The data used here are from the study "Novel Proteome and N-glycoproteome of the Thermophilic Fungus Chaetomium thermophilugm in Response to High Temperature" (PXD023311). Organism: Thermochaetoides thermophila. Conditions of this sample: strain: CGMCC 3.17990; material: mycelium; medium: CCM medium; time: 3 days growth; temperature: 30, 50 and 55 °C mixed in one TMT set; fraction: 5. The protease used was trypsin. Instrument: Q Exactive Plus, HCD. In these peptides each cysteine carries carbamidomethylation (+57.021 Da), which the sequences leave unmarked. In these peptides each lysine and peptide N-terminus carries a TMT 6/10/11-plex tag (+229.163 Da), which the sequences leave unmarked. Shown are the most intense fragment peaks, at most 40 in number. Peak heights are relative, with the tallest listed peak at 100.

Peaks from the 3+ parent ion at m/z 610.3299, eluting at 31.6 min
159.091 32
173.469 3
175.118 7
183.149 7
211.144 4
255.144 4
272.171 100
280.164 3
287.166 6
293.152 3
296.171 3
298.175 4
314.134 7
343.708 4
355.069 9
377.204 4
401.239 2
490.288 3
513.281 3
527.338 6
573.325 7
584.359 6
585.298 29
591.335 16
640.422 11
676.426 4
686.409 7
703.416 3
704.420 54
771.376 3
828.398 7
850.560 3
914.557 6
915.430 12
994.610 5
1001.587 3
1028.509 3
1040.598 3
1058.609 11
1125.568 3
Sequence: M(ox)LTLPLSGWPTDPR [0.99]
PTMs: oxidation on M1
Error: -4.2 ppm
Intensity explained: 91%
Bonds covered: 11 of 13
Protein: S-adenosyl-L-methionine-dependent methyltransferase (CTHT_0029470, G0S859)
Protein's organism: Chaetomium thermophilum
Precursor neutral mass: 1827.968 Da
Order taken from the database: P10-D12
Peak assignments: 159.091 Imm-W | 175.118 y1 | 183.149 internal LP-CO | 211.144 internal LP | 255.144 y2-NH3 | 272.171 y2 | 280.164 internal PLS-H2O | 293.152 y5++ | 298.175 internal PLS | 314.134 internal PTD | 377.204 b1 | 490.288 b2 | 527.338 b3-CH4SO | 573.325 b3-H2O | 585.298 y5 | 591.335 b3 | 640.422 b4-CH4SO | 676.426 a4 | 686.409 b4-H2O | 704.420 b4 | 771.376 y6 | 828.398 y7 | 850.560 b6-CH4SO | 914.557 b6 | 915.430 y8 | 994.610 b8-CH4SO | 1001.587 b7 | 1028.509 y9 | 1040.598 b8-H2O | 1058.609 b8 | 1125.568 y10